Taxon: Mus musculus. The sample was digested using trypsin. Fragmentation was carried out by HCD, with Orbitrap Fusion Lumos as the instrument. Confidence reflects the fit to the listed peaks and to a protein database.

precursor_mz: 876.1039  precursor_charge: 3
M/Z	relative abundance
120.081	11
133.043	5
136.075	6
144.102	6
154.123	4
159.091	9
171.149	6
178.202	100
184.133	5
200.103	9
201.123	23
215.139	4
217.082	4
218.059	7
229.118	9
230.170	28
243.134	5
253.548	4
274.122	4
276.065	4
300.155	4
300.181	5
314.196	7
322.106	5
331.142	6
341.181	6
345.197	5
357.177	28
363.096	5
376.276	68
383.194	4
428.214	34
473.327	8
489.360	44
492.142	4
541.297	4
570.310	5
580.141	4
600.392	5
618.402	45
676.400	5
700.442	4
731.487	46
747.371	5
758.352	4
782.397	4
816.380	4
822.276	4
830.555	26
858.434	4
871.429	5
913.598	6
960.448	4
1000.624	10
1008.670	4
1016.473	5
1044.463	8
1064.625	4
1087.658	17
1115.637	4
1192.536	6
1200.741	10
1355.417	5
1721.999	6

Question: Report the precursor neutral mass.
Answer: 2625.290 Da, the result of (m/z minus 1.00728) times 3.

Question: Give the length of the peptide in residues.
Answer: It contains 21 residues.

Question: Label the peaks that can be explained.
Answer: immonium C(cam) = 133.043 | internal-QA = 200.103 | a2 = 201.123 | internal-EL-28 = 215.139 | internal-C(cam)G = 218.059 | b2 = 229.118 | intact tag = 230.170 | internal-EL = 243.134 | internal-IC(cam) = 274.122 | internal-C(cam)D = 276.065 | internal-SSM(ox) = 322.106 | internal-IC(cam)G = 331.142 | b3 = 357.177 | internal-SC(cam)D = 363.096 | y1 = 376.276 | b4 = 428.214 | y2 = 489.360 | internal-SC(cam)DE = 492.142 | b5 = 541.297 | y3-18 = 600.392 | y3 = 618.402 | y4 = 731.487 | b7 = 758.352 | y5 = 830.555 | b8 = 871.429 | y6-64 = 913.598 | y7-64 = 1000.624 | y7 = 1064.625 | y8-64 = 1087.658 | y9-64 = 1200.741

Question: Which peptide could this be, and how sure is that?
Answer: DLQAIC(cam)GLSC(cam)DELSSM(ox)VLELK(tmt)
Chance of being right: 99%

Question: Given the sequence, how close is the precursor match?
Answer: Expected m/z 876.1040; deviation -0.2 ppm.